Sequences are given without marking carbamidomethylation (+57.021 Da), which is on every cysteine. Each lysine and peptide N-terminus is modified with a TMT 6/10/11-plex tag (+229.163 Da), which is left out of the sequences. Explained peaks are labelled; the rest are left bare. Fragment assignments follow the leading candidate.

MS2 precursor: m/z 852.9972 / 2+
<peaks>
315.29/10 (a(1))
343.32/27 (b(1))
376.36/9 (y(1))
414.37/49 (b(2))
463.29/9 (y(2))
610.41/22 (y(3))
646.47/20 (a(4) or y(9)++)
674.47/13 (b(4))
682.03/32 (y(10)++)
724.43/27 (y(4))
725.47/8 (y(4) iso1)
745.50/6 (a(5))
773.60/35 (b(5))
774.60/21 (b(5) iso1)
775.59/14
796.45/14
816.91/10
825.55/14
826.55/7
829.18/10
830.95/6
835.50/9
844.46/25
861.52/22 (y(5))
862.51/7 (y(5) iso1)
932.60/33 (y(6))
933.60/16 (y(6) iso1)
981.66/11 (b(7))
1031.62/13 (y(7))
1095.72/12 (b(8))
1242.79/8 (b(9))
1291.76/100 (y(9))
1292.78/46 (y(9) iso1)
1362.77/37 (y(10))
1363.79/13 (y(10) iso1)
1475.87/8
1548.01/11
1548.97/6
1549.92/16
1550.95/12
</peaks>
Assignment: IAPYVAHNFSK
Probability: 99%
PTMs: only the fixed ones | Elemental formula: C75[13C]8H127N17[15N]2O19 | Mass error: +2.0 ppm | Intensity explained: 79% | Backbone bonds with an ion: 9 of 10 | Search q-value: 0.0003 | Protein match: Pyruvate carboxylase, mitochondrial (PC, P11498) | Residues: 590-600 | Organism: Homo sapiens | Residues the ladder does not order: P3-Y4

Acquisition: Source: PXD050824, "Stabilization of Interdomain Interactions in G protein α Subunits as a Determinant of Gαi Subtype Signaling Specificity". The sample was prepared from Homo sapiens. The digest was prepared with trypsin. Recorded with CID fragmentation (instrument: Orbitrap Fusion). Fragment tolerance: 0.5 m/z.